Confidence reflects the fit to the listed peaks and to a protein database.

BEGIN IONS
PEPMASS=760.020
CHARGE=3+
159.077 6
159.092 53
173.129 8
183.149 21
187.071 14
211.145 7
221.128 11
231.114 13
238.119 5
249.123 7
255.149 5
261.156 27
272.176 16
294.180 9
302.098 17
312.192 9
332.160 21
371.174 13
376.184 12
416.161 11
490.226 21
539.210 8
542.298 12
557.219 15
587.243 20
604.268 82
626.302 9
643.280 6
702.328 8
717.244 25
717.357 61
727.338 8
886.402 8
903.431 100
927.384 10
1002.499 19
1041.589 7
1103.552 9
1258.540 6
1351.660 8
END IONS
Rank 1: ADDPSAC(+57.02)PITFTVWINNDGGK
Match confidence: 99%
Formula: C99H148N26O34S
Intensity explained: 86%
From protein: Coatomer subunit delta (BJF96_g4551, A0A2J8EXR8)
Residues: 376-396
Matched peaks:
m/z 261.156: y3 +GGK
m/z 376.184: y4 +D
m/z 490.226: y5 +N
m/z 604.268: y6 +N
m/z 717.357: y7 +I
m/z 903.431: y8 +W
m/z 1002.499: y9 +V
m/z 1103.552: y10 +T
m/z 1351.660: y12 +TF
m/z 187.071: b2 +AD
m/z 302.098: b3 +D
m/z 557.219: b6 +PSA
m/z 717.244: b7 +C(+57.02)
m/z 927.384: b9 +PI
m/z 587.243: y6-NH3
m/z 886.402: y8-NH3
m/z 539.210: b6-H2O
m/z 1258.540: b12-H2O
m/z 159.077: a2
m/z 183.149: internal PI-CO
m/z 211.145: internal PI
m/z 221.128: internal TF-CO
m/z 231.114: internal TF-H2O
m/z 249.123: internal TF
m/z 294.180: internal PIT-H2O
m/z 312.192: internal PIT
m/z 371.174: internal C(+57.02)PI
m/z 416.161: internal PSAC(+57.02)
m/z 159.092: imm(W)

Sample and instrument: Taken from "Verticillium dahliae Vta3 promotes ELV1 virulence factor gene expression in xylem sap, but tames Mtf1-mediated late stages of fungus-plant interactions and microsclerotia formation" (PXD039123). The material is from Verticillium dahliae JR2. Sample details: strain: JR2; material: mycelium; medium: potato dextrose medium; time: 5 days growth; extract: GFP-Trap pull-down eluate. Digest: trypsin. The measurements were made on Q Exactive HF. Peaks come from MaxQuant's processed lists, in which most multiply charged fragments are given as 1+.